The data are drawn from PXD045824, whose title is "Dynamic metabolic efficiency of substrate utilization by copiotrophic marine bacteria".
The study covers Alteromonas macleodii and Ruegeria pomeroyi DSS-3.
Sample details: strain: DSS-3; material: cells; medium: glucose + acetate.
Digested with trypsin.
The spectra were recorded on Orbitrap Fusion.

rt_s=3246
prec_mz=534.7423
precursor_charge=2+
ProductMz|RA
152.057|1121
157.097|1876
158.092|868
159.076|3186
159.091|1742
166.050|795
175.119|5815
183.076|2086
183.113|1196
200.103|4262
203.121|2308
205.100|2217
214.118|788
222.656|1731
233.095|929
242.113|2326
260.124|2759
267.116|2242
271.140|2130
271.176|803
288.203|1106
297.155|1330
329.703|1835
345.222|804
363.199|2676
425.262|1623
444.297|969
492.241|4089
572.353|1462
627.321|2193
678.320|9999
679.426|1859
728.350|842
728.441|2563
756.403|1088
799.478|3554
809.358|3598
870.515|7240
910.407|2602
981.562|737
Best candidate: SATMWESTR
Estimated probability: 99%
PTMs: none; Matched intensity: 46%; Bond coverage: 6 of 8; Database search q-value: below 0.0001; Source protein: Acyl-homoserine-lactone synthase (SPO2287, Q5LR44); Taxon: Ruegeria pomeroyi; Measured neutral mass: 1067.470 Da
Fragment matches: 678.320 y5, 175.119 y1, 492.241 y4, 809.358 y6, 159.076 b2, 260.124 b3, 363.199 y3, 910.407 y7, 242.113 b3-H2O, 205.100 TM-CO internal, 159.091 Imm-W, 233.095 TM internal, 158.092 y1-NH3